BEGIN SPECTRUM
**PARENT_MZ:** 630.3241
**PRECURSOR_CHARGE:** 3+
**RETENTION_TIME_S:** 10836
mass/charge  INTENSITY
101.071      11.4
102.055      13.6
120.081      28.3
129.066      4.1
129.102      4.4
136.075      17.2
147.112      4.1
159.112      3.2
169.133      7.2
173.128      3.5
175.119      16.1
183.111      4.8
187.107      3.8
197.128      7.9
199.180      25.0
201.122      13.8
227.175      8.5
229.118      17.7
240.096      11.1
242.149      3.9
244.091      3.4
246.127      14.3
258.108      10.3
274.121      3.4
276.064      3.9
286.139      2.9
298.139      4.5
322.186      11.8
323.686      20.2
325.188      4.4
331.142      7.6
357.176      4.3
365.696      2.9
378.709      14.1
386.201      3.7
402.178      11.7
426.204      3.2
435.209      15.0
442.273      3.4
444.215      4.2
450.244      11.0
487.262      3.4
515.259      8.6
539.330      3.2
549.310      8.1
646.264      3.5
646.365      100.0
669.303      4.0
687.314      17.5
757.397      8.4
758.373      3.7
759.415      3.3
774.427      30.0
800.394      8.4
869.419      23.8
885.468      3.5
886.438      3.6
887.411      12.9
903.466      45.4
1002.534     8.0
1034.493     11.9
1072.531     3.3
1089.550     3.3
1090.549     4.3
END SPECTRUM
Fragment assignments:
m/z 175.119: y1
m/z 322.186: y2
m/z 450.244: y3
m/z 549.310: y4
m/z 646.365: y5
m/z 323.686: y5^2+
m/z 774.427: y6
m/z 903.466: y7
m/z 1002.534: y8
m/z 274.121: b2
m/z 331.142: b3
m/z 402.178: b4
m/z 515.259: b5
m/z 687.314: b7
m/z 800.394: b8
m/z 757.397: y6-17
m/z 886.438: y7-17
m/z 1072.531: y9-17
m/z 669.303: b7-18
m/z 869.419: b9-18
m/z 246.127: a2
m/z 129.066: int(GA)
m/z 159.112: int(SV-28)
m/z 169.133: int(PV-28)
m/z 173.128: int(LS-28)
m/z 183.111: int(LS-18)
m/z 187.107: int(SV)
m/z 197.128: int(PV)
m/z 201.122: int(LS)
m/z 229.118: int(DL)
m/z 240.096: int(EQ-18)
m/z 242.149: int(LGA)
m/z 258.108: int(EQ)
m/z 286.139: int(LGD)
m/z 325.188: int(QPV)
m/z 357.176: int(VEQ)
m/z 101.071: Q immonium
m/z 102.055: E immonium
m/z 120.081: F immonium
Shortlist: {"C(+57.02)LGALGDLSVEQPVQFR": 0.99}
Modified residues: carbamidomethylation on C1
Molecular formula: C82H133N23O26S
Precursor error: -0.4 ppm
Matched intensity: 75%
Cleavages seen: 14 of 16
Protein: Lipopolysaccharide-responsive and beige-like anchor protein (LRBA, P50851)
Protein's organism: Homo sapiens
Observed mass: 1887.950 Da
Residues whose order the peaks leave open: C1-L2, G6-D7

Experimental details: The origin of the sample is Homo sapiens. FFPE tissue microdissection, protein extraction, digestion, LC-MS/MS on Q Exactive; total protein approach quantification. Sample details: material: colorectal tissue, microdissected cells (FFPE); clinical group: normal mucosa. Fragmentation used: HCD.